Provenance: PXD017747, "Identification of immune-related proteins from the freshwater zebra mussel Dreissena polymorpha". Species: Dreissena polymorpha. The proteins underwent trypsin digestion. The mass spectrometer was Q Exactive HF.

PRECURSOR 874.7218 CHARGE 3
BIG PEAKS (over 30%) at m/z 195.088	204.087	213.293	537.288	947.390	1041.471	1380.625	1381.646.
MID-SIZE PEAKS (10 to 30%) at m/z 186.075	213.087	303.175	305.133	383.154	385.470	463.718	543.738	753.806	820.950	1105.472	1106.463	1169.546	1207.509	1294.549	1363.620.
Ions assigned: b2+ (195.088) | y2+ (303.175) | b3-H2O+ (305.133) | y4+ (537.288) | y8+ (1041.471) | y10+ (1169.546) | y12-NH3+ (1363.620) | y12+ (1380.625)
Putative peptide: HGQSLM(ox)FHC(cam)QPNGANFNEPHQR, probability 0.90
PTMs: oxidation on M6 and carbamidomethylation on C9
Formula: C110H160N38O34S2
Monoisotopic mass: 2621.1401 Da
Precursor mass error: +1.3 ppm
Explained intensity: 40%
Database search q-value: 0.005
Order not fixed by the main ion series: H1-G2, Q3-Q10, P11-N12, G13-A14, N15-E18, P19-H20, Q21-R22